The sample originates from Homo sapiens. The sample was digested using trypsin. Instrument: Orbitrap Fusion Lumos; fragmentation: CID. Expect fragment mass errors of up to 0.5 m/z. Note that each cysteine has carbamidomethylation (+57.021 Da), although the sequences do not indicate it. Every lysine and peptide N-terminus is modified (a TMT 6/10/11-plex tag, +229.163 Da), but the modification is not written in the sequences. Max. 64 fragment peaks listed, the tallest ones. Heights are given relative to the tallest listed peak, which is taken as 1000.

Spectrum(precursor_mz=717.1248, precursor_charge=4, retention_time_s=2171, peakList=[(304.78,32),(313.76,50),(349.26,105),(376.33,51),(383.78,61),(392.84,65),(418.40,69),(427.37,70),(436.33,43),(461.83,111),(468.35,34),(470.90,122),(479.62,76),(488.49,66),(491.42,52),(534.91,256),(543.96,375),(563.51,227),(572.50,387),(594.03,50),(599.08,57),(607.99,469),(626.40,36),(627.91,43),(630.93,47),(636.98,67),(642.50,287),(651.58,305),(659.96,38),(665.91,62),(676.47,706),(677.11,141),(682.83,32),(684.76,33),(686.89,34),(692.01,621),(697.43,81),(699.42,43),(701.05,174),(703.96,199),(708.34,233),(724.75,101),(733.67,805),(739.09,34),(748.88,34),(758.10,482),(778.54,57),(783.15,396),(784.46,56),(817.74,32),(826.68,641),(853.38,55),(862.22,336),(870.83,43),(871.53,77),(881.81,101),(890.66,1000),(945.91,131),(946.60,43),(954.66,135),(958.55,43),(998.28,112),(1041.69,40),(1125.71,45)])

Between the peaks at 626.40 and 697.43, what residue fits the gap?
The two peaks differ by 71.03; this matches alanine (A), residue mass 71.04.

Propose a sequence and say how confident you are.
THSAASSSQGASVNPEPLHSSLDK
Certainty: confident, 99%

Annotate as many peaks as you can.
b4^2 313.76, b5^2 349.26, y1 376.33, b6^2 392.84, b7^2 436.33, b2 468.35, b8-H2O^2 470.90, y2 491.42, b9^2 543.96, y8^2 or b10-H2O^2 563.51, b10^2 572.50, b11^2 607.99, b4 626.40, b12-H2O^2 642.50, b12^2 651.58, y10^2 676.47, b13-H2O^2 692.01, b5 697.43, b13^2 701.05, y11^2 733.67, b14^2 758.10, y5 778.54, y12^2 783.15, b6 784.46, y13^2 826.68, y14^2 862.22, b7 871.53, y15-H2O^2 or y15-NH3^2 881.81, y15^2 890.66, y16-H2O^2 or y16-NH3^2 945.91, y16^2 954.66, b8 958.55, y17^2 998.28, y18^2 1041.69, y8 1125.71

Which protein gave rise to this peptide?
Hamartin (TSC1, Q92574), residues 519 to 542.

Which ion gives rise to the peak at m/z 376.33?
The ion y1 accounts for m/z 376.33: the last residue (K), charge 1+.

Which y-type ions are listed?
y1, y2, y5, y8, y10, y11, y12, y13, y14, y15, y16, y17 and y18.